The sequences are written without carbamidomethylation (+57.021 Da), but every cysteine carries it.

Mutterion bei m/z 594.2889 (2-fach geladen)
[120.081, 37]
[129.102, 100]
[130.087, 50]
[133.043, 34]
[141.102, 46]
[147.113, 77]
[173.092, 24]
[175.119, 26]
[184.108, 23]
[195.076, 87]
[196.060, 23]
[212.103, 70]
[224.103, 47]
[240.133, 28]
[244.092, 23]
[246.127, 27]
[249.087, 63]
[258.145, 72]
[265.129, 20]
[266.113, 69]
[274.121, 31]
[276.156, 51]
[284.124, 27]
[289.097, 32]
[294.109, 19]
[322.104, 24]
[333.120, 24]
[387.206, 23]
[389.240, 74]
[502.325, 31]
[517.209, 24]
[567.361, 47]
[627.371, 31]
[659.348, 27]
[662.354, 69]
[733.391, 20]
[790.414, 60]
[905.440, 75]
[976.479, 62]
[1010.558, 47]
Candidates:
1) NPADGACLLEK (99%)
Modifications: only the fixed ones | Chemical formula: C49H82N14O18S | Cleavages seen: 9 of 10 | Neutral mass: 1186.563 Da
Peak assignments: y1-H2O+ 129.10 | y1-NH3+ 130.09 | Imm-C(cam) 133.04 | y1+ 147.11 | a2+ 184.11 | b2-NH3+ 195.08 | b2+ 212.10 | int ADG 244.09 | int CL-CO 246.13 | y2-H2O+ 258.15 | b3-H2O+ 265.13 | b3-NH3+ 266.11 | int CL 274.12 | y2+ 276.16 | int PAD 284.12 | int GAC 289.10 | int CLL 387.21 | y3+ 389.24 | y4+ 502.33 | y5+ 662.35 | y6+ 733.39 | y7+ 790.41 | y8+ 905.44 | y9+ 976.48

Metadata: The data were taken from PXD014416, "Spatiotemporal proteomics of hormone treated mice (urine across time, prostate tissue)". organism=Mus musculus. Recorded for this sample: material: prostate; treatment: untreated; time: 8 weeks. Enzymatic digestion was performed using trypsin. Instrument used: Q Exactive. Fragmentation used: HCD.